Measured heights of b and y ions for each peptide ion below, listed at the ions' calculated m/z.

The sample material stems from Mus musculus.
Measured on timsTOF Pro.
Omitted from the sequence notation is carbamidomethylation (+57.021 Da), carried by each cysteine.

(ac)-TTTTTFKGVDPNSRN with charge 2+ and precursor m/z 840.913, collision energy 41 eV
376.194 28 y3
447.209 26 b4
548.256 24 b5
587.290 100 y5
695.325 30 b6
702.317 38 y6
801.385 29 y7
823.420 32 b7
858.406 69 y8
880.441 27 b8
979.510 18 b9
986.501 26 y9
1094.536 26 b10

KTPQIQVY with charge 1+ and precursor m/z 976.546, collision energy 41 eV
455.261 37 b4
522.292 46 y4
568.345 97 b5
696.404 86 b6
747.404 88 y6
795.472 100 b7
848.451 24 y7

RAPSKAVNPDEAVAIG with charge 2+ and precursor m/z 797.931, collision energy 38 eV
412.230 95 b4
540.325 95 b5
611.362 36 b6
710.431 36 b7
771.388 100 y8
824.474 76 b8

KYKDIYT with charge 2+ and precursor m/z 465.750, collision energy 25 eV
420.261 99 b3
535.287 41 b4
639.335 61 y5
648.372 100 b5
802.398 11 y6
811.435 83 b6

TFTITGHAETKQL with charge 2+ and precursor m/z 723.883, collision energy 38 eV
350.171 64 b3
489.303 100 y4
618.346 47 y5
689.383 63 y6
758.383 12 b7
829.420 30 b8
883.463 92 y8
958.463 29 b9
984.511 71 y9

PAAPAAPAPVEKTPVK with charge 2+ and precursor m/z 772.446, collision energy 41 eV
337.187 85 b4
343.234 75 y3
408.224 83 b5
444.282 51 y4
479.261 89 b6
572.377 33 y5
647.351 29 b8
701.419 47 y6
843.472 37 b10
897.540 100 y8
968.578 10 y9
1065.630 88 y10
1100.610 11 b12

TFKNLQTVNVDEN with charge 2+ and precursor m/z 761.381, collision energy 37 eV
377.130 65 y3
476.199 51 y4
491.261 59 b4
590.242 71 y5
604.345 66 b5
689.310 64 y6
732.404 59 b6
790.358 55 y7
833.452 48 b7
918.416 35 y8
932.520 100 b8
1046.563 39 b9

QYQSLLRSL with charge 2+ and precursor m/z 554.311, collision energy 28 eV
375.235 33 y3
420.188 24 b3
488.319 55 y4
507.220 14 b4
601.403 46 y5
688.435 100 y6
733.388 10 b6
816.494 57 y7
889.489 13 b7
976.521 3 b8
979.557 18 y8

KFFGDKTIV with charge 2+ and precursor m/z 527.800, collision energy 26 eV
423.239 38 b3
460.313 44 y4
595.287 44 b5
632.361 8 y6
723.382 60 b6
779.430 100 y7
824.430 53 b7
926.498 49 y8
937.514 26 b8

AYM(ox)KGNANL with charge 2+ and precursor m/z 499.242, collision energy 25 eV
382.143 35 b3
488.246 50 y5
510.238 58 b4
567.260 41 b5
616.341 77 y6
681.302 38 b6
752.340 80 b7
763.377 60 y7
866.383 100 b8
926.440 7 y8

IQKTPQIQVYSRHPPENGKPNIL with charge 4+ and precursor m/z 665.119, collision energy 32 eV
456.282 22 y4
471.293 8 b4
539.798 100 y10++
568.345 62 b5
641.398 33 y6
696.404 34 b6
729.894 66 y13++
755.441 56 y7
790.439 74 b13++
809.488 42 b7
811.426 82 y14++
860.960 67 y15++
884.484 39 y8
924.989 32 y16++
981.531 83 y17++
981.536 28 y9
1037.545 11 b18++
1078.589 23 y10
1094.087 38 y19++

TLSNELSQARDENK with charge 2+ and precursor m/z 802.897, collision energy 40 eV
390.198 100 y3
416.214 69 b4
505.225 41 y4
545.257 100 b5
658.341 85 b6
661.326 15 y5
732.363 74 y6
860.422 82 y7
873.431 31 b8
947.454 97 y8
1060.538 87 y9
1100.569 57 b10

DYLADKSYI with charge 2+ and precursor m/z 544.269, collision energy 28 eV
392.182 19 b3
463.219 8 b4
510.292 28 y4
578.246 11 b5
625.319 43 y5
696.356 100 y6
706.341 7 b6
793.373 17 b7
809.440 56 y7
956.436 8 b8